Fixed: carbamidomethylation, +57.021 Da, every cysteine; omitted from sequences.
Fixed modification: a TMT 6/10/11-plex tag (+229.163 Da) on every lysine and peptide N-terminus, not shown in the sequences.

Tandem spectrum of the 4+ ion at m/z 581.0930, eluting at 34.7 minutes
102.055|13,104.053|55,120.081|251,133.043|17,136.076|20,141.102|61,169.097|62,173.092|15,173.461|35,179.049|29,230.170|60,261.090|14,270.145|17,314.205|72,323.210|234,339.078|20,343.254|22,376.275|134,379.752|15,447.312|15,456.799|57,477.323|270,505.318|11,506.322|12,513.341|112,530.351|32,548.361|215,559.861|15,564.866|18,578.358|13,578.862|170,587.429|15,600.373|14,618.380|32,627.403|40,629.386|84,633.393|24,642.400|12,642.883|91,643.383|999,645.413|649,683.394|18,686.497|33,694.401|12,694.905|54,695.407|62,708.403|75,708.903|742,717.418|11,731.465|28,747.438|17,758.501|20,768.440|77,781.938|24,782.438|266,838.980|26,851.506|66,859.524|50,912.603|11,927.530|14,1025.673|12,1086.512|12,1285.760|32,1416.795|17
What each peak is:
b7++ 643.383
b8++ 708.903
y4 645.413
y2 477.323
b9++ 782.438
immonium F 120.081
y4++ 323.210
y3 548.361
b6++ 578.862
y1 376.275
b5++ 513.341
y4-H2O++ 314.205
int. PA 169.097
int. PA-CO 141.102
tag ion 230.170
b4++ 456.799
immonium M 104.053
y4-H2O 627.403
b2 686.497
b7 1285.760
y3-H2O 530.351
b10++ 838.980
y5 758.501
b8 1416.795
int. PAT 270.145
b1 587.429
y5++ 379.752
int. AT 173.092
int. ME 261.090
immonium E 102.055
b5 1025.673
Suggested sequence: KVPELMEMFLPATK (confident, 99%)
PTMs: only the fixed ones | Explained intensity: 82% | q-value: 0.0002 | Precursor neutral mass: 2320.343 Da | Residues the ladder does not order: P3-E4

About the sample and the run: Sample: Homo sapiens. Sample conditions: material: sperm from semen; clinical group: normal. Digestion protease: trypsin. Mass spectrometer: Orbitrap Fusion. Fragmentation method: HCD.